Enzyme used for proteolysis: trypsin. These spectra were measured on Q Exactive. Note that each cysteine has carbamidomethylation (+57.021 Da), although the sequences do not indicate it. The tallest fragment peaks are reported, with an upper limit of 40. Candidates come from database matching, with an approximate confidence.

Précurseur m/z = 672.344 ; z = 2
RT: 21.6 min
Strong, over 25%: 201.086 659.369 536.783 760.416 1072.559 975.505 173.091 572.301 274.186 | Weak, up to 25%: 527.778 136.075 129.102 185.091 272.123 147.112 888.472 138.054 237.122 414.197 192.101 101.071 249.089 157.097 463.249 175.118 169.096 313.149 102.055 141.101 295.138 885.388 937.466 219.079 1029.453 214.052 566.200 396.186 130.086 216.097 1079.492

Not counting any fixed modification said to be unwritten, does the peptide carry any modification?
No, nothing to report.

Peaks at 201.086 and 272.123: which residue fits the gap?
The residue matching the gap of 71.037 is alanine (A), residue mass 71.037.

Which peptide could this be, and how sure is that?
* AEAPSQTPVSSAAK, 0.99

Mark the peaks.
b2 at 201.086 | y7 at 659.369 | y11++ at 536.783 | y8 at 760.416 | y11 at 1072.559 | y10 at 975.505 | a2 at 173.091 | y12++ at 572.301 | y11-H2O++ at 527.778 | y1-H2O at 129.102 | internal PS at 185.091 | b3 at 272.123 | y1 at 147.112 | y9 at 888.472 | internal PSQT at 414.197 | Q immonium at 101.071 | internal PS-CO at 157.097 | y5 at 463.249 | internal AP at 169.096 | internal PSQ at 313.149 | E immonium at 102.055 | internal AP-CO at 141.101 | internal PSQ-H2O at 295.138 | y1-NH3 at 130.086 | internal SQ at 216.097

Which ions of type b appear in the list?
b2 and b3.